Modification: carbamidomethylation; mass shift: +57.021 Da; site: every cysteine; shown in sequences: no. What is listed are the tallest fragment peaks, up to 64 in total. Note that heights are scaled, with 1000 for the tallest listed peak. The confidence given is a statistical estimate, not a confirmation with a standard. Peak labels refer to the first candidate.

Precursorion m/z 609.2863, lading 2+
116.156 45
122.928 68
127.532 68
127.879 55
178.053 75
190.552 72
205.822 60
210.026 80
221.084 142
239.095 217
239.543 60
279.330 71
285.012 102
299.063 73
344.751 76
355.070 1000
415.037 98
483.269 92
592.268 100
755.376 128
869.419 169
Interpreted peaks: 483.269 y5, 755.376 y9, 869.419 y10
Peptide candidates: {"NSFNGGSAGGPPR": 0.90}
Modified residues: none; Molecular formula: C50H76N18O18; Precursor error: -0.4 ppm; Share of listed intensity explained: 14%; Cleavages seen: 3 of 12; Measured neutral mass: 1216.558 Da

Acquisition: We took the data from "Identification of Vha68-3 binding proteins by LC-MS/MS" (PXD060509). The biological material was derived from Drosophila melanogaster. Experimental condition: strain: S2 cell line; material: cells; extract: anti-HA immunoprecipitate, in-gel digest. Protein cleavage by trypsin. Spectra were acquired on Orbitrap Fusion Lumos. Fragment m/z values are singly charged equivalents where a charge could be assigned, and as recorded otherwise.